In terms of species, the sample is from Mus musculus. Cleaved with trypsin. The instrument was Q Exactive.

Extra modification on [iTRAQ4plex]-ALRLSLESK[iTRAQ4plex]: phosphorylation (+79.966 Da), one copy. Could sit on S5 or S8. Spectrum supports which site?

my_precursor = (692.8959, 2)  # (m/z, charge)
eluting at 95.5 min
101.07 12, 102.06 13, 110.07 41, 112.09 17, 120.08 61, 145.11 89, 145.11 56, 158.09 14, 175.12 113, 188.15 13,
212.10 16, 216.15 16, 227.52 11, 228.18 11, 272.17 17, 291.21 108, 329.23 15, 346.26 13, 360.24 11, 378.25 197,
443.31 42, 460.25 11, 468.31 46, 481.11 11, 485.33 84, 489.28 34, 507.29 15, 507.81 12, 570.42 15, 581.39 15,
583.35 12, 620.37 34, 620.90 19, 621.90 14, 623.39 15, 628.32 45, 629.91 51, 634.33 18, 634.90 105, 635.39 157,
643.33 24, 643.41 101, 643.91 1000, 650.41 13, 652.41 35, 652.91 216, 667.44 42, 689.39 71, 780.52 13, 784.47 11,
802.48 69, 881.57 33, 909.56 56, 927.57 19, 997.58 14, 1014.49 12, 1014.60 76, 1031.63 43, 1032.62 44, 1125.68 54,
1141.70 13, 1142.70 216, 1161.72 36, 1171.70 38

The signal assigned to y2+ at 378.25, y3+ at 507.29 and y4+ at 620.37 is compatible with S5 and not with S8. The modification is placed on S5, which gives [iTRAQ4plex]-ALRLS[Phospho]LESK[iTRAQ4plex].

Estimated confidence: 0.99
Peak assignments: precursor-H3PO4++ (643.91), y2+ (378.25), y1+ (291.21), tag ion (145.11), b3+ (485.33), y5-H3PO4+ (689.39), y6-H3PO4+ (802.48), b7-H3PO4+ (909.56), b3-NH3+ (468.31), b5-H3PO4+ (667.44), y3-H2O+ (489.28), y4+ (620.37), imm R-NH3 (112.09), b1+ (216.15), b4-NH3+ (581.39), y3+ (507.29), b2+ (329.23), imm E (102.06), b6-H3PO4+ (780.52), a1+ (188.15), y2-H2O+ (360.24)